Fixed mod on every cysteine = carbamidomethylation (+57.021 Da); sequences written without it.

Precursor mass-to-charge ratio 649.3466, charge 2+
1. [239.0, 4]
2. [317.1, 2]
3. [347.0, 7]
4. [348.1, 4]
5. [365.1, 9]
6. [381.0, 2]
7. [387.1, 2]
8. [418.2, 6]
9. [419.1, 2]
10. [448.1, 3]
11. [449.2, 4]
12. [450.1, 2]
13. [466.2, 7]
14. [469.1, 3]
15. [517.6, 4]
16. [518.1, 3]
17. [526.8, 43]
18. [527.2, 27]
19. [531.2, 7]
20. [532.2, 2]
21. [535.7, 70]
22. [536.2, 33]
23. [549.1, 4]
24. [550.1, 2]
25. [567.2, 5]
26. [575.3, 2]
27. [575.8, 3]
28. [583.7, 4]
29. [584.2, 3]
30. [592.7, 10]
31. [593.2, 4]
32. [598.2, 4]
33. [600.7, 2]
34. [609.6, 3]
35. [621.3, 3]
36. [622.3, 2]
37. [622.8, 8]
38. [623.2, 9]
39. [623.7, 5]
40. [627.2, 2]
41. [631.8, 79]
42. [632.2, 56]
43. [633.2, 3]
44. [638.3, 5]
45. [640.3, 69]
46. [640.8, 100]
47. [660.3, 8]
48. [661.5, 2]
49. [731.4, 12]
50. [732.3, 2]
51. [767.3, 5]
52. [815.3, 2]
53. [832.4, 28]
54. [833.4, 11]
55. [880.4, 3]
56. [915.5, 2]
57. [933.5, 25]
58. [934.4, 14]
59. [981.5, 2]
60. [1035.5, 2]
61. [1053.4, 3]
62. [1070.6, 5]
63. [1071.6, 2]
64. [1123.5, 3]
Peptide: LNHTTAELTAAR (prob. 0.99)
PTMs: none
Share of listed intensity explained: 49%
Backbone bonds with an ion: 10 of 11
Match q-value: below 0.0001
Observed mass: 1296.679 Da
Ions assigned:
1. [239.0, 4] (unknown)
2. [317.1, 2] (y3)
3. [347.0, 7] (unknown)
4. [348.1, 4] (unknown)
5. [365.1, 9] (b3)
6. [381.0, 2] (unknown)
7. [387.1, 2] (unknown)
8. [418.2, 6] (y4)
9. [419.1, 2] (y4 13C)
10. [448.1, 3] (unknown)
11. [449.2, 4] (b4-NH3)
12. [450.1, 2] (unknown)
13. [466.2, 7] (b4)
14. [469.1, 3] (unknown)
15. [517.6, 4] (unknown)
16. [518.1, 3] (unknown)
17. [526.8, 43] (b10^2 or y10-H2O^2)
18. [527.2, 27] (unknown)
19. [531.2, 7] (y5)
20. [532.2, 2] (y5 13C)
21. [535.7, 70] (y10^2)
22. [536.2, 33] (unknown)
23. [549.1, 4] (unknown)
24. [550.1, 2] (unknown)
25. [567.2, 5] (b5)
26. [575.3, 2] (unknown)
27. [575.8, 3] (unknown)
28. [583.7, 4] (unknown)
29. [584.2, 3] (unknown)
30. [592.7, 10] (y11^2)
31. [593.2, 4] (unknown)
32. [598.2, 4] (unknown)
33. [600.7, 2] (unknown)
34. [609.6, 3] (unknown)
35. [621.3, 3] (b6-NH3)
36. [622.3, 2] (unknown)
37. [622.8, 8] (unknown)
38. [623.2, 9] (unknown)
39. [623.7, 5] (unknown)
40. [627.2, 2] (unknown)
41. [631.8, 79] (unknown)
42. [632.2, 56] (unknown)
43. [633.2, 3] (unknown)
44. [638.3, 5] (b6)
45. [640.3, 69] (parent-H2O^2)
46. [640.8, 100] (unknown)
47. [660.3, 8] (y6)
48. [661.5, 2] (y6 13C)
49. [731.4, 12] (y7)
50. [732.3, 2] (y7 13C)
51. [767.3, 5] (b7)
52. [815.3, 2] (y8-NH3)
53. [832.4, 28] (y8)
54. [833.4, 11] (y8 13C)
55. [880.4, 3] (b8)
56. [915.5, 2] (y9-H2O)
57. [933.5, 25] (y9)
58. [934.4, 14] (y9 13C)
59. [981.5, 2] (b9)
60. [1035.5, 2] (b10-NH3)
61. [1053.4, 3] (y10-NH3)
62. [1070.6, 5] (y10)
63. [1071.6, 2] (y10 13C)
64. [1123.5, 3] (b11)

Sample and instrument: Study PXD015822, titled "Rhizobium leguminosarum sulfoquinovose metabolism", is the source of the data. Biological source: Rhizobium cf. leguminosarum. The sample: material: whole cell lysate; treatment: sulfoquinovose. Proteins were proteolysed with trypsin. Instrument used: LTQ Orbitrap Elite. Fragmentation used: CID. Fragment m/z values are accurate only to about 0.5.